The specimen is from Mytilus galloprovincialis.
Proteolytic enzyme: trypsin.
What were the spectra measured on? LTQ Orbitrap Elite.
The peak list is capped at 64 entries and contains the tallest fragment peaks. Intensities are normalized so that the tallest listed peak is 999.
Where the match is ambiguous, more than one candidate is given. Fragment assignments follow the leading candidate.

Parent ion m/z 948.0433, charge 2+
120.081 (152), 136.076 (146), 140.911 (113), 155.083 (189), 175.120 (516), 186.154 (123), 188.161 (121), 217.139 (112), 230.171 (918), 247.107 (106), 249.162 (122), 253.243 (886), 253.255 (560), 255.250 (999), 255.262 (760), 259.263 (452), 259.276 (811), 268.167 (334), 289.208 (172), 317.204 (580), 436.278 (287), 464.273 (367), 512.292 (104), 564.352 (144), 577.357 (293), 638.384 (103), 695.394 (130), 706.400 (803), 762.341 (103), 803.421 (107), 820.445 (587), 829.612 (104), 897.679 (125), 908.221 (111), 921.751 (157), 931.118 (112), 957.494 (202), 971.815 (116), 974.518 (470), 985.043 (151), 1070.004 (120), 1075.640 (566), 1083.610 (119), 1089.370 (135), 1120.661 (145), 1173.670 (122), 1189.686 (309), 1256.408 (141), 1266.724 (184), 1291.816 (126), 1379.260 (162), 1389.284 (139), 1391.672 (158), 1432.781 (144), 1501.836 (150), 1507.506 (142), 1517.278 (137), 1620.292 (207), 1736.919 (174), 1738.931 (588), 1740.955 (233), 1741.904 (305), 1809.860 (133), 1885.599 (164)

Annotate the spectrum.
* 175.12 = y1 +R
* 564.35 = y4 +LYL
* 695.39 = y5 +M
* 1075.64 = y9
* 1189.69 = y10 +N
* 317.20 = b1 +[+229.1629]-S
* 464.27 = b2 +F
* 577.36 = b3 +L
* 706.40 = b4 +E
* 820.45 = b5 +N
* 974.52 = b7 +PG
* 803.42 = b5-NH3
* 957.49 = b7-NH3
* 289.21 = a1
* 436.28 = a2
* 268.17 = internal PGL
* 512.29 = internal PGLIM
* 120.08 = immonium F
* 136.08 = immonium Y
* 230.17 = tag ion

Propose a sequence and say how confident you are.
#1 [+229.1629]-SFLENPGLIMLYLR, very high

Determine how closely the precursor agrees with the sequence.
Calc. m/z 948.0367, error +6.9 ppm.

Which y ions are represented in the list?
y1, y4, y5, y9 and y10.